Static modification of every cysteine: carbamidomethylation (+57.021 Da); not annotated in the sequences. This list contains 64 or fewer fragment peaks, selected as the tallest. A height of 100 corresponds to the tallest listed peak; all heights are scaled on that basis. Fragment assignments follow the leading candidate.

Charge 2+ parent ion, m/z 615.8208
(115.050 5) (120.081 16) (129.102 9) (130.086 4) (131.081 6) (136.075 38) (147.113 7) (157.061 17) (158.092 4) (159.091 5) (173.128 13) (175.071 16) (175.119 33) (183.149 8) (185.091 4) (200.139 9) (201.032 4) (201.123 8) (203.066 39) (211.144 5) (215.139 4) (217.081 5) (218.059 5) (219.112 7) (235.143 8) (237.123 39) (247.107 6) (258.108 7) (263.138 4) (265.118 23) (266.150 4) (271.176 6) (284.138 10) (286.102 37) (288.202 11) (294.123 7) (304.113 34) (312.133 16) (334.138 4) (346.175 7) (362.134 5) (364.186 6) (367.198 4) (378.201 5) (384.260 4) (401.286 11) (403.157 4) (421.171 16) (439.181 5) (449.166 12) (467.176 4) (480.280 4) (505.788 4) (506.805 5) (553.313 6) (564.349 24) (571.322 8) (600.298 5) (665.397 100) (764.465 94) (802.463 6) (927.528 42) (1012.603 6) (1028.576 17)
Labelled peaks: 175.119 y1 +R | 288.202 y2 +I | 401.286 y3 +L | 564.349 y4 +Y | 665.397 y5 +T | 764.465 y6 +V | 927.528 y7 +Y | 1028.576 y8 +T | 203.066 b2 +SD | 304.113 b3 +T | 467.176 b4 +Y | 158.092 y1-NH3 | 271.176 y2-NH3 | 384.260 y3-NH3 | 505.788 y8-H2O++ | 286.102 b3-H2O | 449.166 b4-H2O | 175.071 a2 | 439.181 a4 | 173.128 internal VT-CO | 201.123 internal VT | 217.081 internal DT | 235.143 internal YV-CO | 237.123 internal TY-CO | 247.107 internal TY-H2O | 263.138 internal YV | 265.118 internal TY | 346.175 internal TYV-H2O | 364.186 internal TYV | 378.201 internal TYL | 136.075 immonium Y
Assignment: SDTYVTYLIR
Chance of being right: 99%
Mods: none
Monoisotopic mass: 1229.6292 Da
Explained intensity: 74%
From protein: Receptor-type tyrosine-protein phosphatase eta (PTPRJ, Q12913)
Location: 879-888
Taxon: Homo sapiens
Precursor neutral mass: 1229.627 Da
Order not shown by the fragments: S1-D2

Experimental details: The analysed material came from Homo sapiens. Conditions of this sample: material: urine; clinical group: healthy; extract: protein fraction (ultrafiltration retentate, digested); fraction: fraction 3-5; method: LC-MS/MS, Q Exactive. Fragmentation method: HCD.